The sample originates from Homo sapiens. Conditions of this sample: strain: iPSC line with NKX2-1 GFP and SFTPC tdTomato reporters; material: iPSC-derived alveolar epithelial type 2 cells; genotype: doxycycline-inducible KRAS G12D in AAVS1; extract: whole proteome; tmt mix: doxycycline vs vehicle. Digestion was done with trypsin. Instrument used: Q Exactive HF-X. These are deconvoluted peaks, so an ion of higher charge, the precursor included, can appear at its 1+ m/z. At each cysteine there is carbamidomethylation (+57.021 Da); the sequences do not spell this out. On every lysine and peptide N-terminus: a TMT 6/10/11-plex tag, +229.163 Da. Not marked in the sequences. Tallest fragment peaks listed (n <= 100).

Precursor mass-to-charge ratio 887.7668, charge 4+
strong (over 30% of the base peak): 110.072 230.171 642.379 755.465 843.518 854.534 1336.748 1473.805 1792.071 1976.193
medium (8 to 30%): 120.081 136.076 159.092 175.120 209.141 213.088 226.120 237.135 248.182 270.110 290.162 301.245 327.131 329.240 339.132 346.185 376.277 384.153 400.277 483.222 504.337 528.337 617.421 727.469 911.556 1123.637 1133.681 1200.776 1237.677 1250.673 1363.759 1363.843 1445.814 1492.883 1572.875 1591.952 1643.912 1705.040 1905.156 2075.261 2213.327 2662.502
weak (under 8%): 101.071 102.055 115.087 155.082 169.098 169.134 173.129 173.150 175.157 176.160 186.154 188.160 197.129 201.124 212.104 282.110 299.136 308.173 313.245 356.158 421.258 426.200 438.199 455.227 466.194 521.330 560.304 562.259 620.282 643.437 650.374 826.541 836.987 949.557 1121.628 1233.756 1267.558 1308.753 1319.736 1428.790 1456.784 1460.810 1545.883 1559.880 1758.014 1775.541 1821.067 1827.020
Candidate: VAQNLVGPDNVHVALSLVEYKPELQK, probability 0.99
Formula: C153[13C]12H270N37[15N]3O45
Calculated monoisotopic mass: 3547.0382 Da
Precursor error: -0.0 ppm
Cleavages seen: 23 of 25
Protein match: Structural maintenance of chromosomes protein 2 (SMC2, O95347)
Measured neutral mass: 3547.038 Da
Residues the ladder does not order: P8-D9, P22-E23
Ion assignments: 101.071 -> imm Q | 102.055 -> imm E | 110.072 -> imm H | 136.076 -> imm Y | 155.082 -> internal GP | 173.129 -> internal LS-28 | 201.124 -> internal LS | 209.141 -> internal VH-28 | 213.088 -> internal PD | 230.171 -> intact tag | 237.135 -> internal VH | 270.110 -> internal GPD | 301.245 -> a1 | 308.173 -> internal HVA | 327.131 -> internal PDN | 329.240 -> b1 | 376.277 -> y1 | 384.153 -> internal GPDN | 400.277 -> b2 | 421.258 -> internal HVAL | 426.200 -> internal PDNV | 504.337 -> y2 | 521.330 -> internal YK | 528.337 -> b3 | 617.421 -> y3 | 642.379 -> b4 | 650.374 -> internal EYK | 727.469 -> a5 | 755.465 -> b5 | 826.541 -> a6 | 843.518 -> y5 | 854.534 -> b6 | 911.556 -> b7 | 1123.637 -> b9 | 1200.776 -> y6 | 1237.677 -> b10 | 1308.753 -> a11 | 1336.748 -> b11 | 1363.843 -> y7 | 1445.814 -> a12 | 1456.784 -> b12-17 | 1473.805 -> b12 | 1492.883 -> y8 | 1572.875 -> b13 | 1591.952 -> y9 | 1643.912 -> b14 | 1705.040 -> y10 | 1792.071 -> y11 | 1827.020 -> b16-17 | 1905.156 -> y12 | 1976.193 -> y13 | 2075.261 -> y14